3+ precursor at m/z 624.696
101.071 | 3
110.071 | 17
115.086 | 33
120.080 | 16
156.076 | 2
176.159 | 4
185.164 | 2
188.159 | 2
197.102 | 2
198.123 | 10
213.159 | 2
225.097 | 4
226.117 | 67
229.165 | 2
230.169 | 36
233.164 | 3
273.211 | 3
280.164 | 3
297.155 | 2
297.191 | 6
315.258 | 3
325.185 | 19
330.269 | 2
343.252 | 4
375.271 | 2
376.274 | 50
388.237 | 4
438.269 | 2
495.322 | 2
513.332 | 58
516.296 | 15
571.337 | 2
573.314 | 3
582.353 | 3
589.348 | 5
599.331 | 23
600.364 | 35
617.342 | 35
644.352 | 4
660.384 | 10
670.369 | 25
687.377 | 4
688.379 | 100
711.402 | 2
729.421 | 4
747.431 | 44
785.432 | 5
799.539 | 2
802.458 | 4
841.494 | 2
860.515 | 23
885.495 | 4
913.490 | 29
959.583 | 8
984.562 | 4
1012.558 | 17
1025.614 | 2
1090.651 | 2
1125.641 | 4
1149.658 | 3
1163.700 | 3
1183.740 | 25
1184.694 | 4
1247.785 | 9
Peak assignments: {"b5": 688.38, "int PQ": 226.12, "y2": 513.33, "y1": 376.27, "y4": 747.43, "whole tag": 230.17, "y3": 600.36, "b4": 617.34, "b7": 913.49, "b5-H2O": 670.37, "y5": 860.52, "b4-H2O": 599.33, "int PQV": 325.19, "b8": 1012.56, "Imm-H": 110.07, "Imm-F": 120.08, "b3": 516.30, "int PQ-CO": 198.12, "a5": 660.38, "y6": 959.58, "a4": 589.35, "b6": 785.43, "b2": 388.24, "int SH": 225.10, "a7": 885.50, "y4-H2O": 729.42, "a8": 984.56, "y8": 1184.69, "b9": 1125.64, "Imm-Q": 101.07, "a1": 273.21, "y3-H2O": 582.35, "y2-H2O": 495.32, "int PQVL": 438.27, "int VL": 213.16, "int SH-CO": 197.10, "int VL-CO": 185.16, "int APQ": 297.16}
Peptide matches:
#1 (+229.16)-ASQTAPQVLFSHK(+229.16) 99%
Modified residues: a TMT 6/10/11-plex tag on the N-terminus and a TMT 6/10/11-plex tag on K13
Monoisotopic mass: 1871.0671 Da
Backbone bonds with an ion: 11 of 12
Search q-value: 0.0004
Organism: Nematostella vectensis
Measured neutral mass: 1871.066 Da
Order not shown by the fragments: A1-S2

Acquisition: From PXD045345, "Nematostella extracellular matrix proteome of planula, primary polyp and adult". The sample was taken from Nematostella vectensis. Experimental condition: material: decellularized mesoglea (extracellular matrix). Peptides were produced with trypsin as the protease. Recorded on Q Exactive.